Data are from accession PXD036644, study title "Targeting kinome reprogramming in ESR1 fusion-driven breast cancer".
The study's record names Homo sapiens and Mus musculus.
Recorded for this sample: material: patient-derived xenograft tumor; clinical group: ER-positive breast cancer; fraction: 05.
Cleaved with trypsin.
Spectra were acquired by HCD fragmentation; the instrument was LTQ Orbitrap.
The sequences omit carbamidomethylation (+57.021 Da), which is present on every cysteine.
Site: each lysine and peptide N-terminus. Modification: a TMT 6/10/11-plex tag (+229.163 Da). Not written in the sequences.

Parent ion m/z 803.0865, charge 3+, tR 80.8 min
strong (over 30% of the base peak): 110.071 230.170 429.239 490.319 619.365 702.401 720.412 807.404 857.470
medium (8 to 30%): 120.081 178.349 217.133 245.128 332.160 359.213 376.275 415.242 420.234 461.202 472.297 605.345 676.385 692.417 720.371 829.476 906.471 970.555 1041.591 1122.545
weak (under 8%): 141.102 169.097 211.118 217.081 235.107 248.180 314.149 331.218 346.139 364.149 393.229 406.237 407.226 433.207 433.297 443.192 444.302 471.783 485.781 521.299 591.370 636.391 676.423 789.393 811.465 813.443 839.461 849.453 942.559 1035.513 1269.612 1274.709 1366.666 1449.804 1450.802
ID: EIFTHLAPFSEVSDDGGK
How sure: secure
Modifications: only the fixed ones
Chemical formula: C103[13C]8H169N23[15N]2O34
Theoretical neutral mass: 2406.2473 Da
Error: -4.0 ppm
Explained intensity: 87%
Bonds covered: 17 of 17
Protein: DENN domain-containing protein 10 (Dennd10, Q9D8N2)
Residues: 307-324
Precursor neutral mass: 2406.238 Da
Residues whose order the peaks leave open: none
Matched peaks: 110.071: immonium H, 120.081: immonium F, 141.102: internal AP-28, 169.097: internal AP, 217.081: internal SE, 217.133: internal PF-28, 230.170: intact tag, 235.107: internal FS, 245.128: internal PF, 314.149: internal PFS-18, 331.218: a1, 332.160: internal PFS, 346.139: internal FSE-18, 359.213: b1, 364.149: internal FSE, 376.275: y1, 420.234: b5-18^2+, 429.239: b5^2+, 433.297: y2, 444.302: a2, 461.202: internal PFSE, 472.297: b2, 485.781: b6^2+, 490.319: y3, 521.299: b7^2+, 591.370: a3, 605.345: y4, 619.365: b3, 692.417: a4, 702.401: b4-18, 720.371: y5, 720.412: b4, 789.393: y6-18, 807.404: y6, 829.476: a5, 839.461: b5-18, 857.470: b5, 906.471: y7, 942.559: a6, 970.555: b6, 1035.513: y8, 1041.591: b7, 1122.545: y9, 1269.612: y10, 1366.666: y11